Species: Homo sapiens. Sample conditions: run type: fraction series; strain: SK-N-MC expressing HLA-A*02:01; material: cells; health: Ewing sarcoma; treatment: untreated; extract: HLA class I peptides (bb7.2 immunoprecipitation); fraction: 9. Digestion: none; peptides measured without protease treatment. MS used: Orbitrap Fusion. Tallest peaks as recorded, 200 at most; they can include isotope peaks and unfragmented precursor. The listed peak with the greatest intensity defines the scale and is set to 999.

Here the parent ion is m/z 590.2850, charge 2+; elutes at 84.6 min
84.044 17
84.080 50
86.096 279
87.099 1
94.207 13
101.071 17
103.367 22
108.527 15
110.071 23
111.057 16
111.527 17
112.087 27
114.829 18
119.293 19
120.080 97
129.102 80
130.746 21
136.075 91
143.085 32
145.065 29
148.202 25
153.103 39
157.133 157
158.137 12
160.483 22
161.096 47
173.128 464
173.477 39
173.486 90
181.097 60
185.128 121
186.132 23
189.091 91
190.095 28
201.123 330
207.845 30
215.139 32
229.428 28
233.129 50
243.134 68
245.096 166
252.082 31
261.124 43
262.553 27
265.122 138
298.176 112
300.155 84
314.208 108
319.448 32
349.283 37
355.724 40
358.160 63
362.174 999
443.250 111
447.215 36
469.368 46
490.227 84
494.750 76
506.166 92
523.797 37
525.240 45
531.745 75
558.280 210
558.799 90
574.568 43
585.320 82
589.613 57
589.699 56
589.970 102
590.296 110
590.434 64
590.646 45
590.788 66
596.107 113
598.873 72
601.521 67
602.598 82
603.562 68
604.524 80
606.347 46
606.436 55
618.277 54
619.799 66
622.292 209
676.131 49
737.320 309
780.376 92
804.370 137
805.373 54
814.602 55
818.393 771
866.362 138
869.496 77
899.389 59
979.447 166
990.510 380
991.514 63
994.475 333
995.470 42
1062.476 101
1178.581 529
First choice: SLLEDPYPM(+15.99)V 0.99
Elemental formula: C53H82N10O18S
Precursor error: +2.1 ppm
Share of listed intensity explained: 49%
Bonds covered: 8 of 9
Organism: Homo sapiens
Neutral mass: 1178.555 Da
Peaks accounted for: imm(E-H2O) at 84.04; imm(L/I) at 86.10; imm(L/I)+i at 87.10; imm(Y) at 136.08; a2 at 173.13; b2 at 201.12; internal-LE-CO at 215.14; internal-PY-CO at 233.13; internal-LE at 243.13; internal-PM(+15.99) at 245.10; internal-PY at 261.12; y2 at 265.12; y3-CH4SO at 298.18; b3 at 314.21; internal-LED at 358.16; y3 at 362.17; b4 at 443.25; y4 at 525.24; b5 at 558.28; y5 at 622.29; y6 at 737.32; b7 at 818.39; y7 at 866.36; y8 at 979.45; b9 at 1062.48